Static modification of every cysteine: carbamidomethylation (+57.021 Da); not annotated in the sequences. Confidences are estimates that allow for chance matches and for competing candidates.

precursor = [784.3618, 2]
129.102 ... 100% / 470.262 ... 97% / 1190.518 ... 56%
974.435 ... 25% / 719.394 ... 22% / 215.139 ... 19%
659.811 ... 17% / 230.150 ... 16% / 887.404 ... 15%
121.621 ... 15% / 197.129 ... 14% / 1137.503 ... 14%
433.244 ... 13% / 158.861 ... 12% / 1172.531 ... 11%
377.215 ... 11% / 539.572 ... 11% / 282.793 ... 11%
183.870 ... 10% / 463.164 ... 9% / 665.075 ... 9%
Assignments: y(1)-H2O at 129.102 | b(2)-H2O at 197.129 | b(2) at 215.139 | y(4) at 470.262 | y(8) at 887.404 | y(9) at 974.435 | y(10) at 1137.503
Potential peptides:
1. ITESYSSSQDPPEK (0.90)
Mods: none; Elemental formula: C66H102N16O28; Share of listed intensity explained: 56%; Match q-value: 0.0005; Organism: Aspergillus brasiliensis; Observed mass: 1566.709 Da; Order not shown by the fragments: I1-T2, E3-S4, S7-D10, P11-K14

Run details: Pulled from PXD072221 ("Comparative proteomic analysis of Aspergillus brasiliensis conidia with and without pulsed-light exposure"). Source organism: Aspergillus brasiliensis CBS 101740. Experimental condition: strain: CBS 101740; material: conidia; treatment: pulsed light; dose: 1.24 J/cm2. The peptides result from digestion with trypsin. Instrument of acquisition: Q Exactive HF.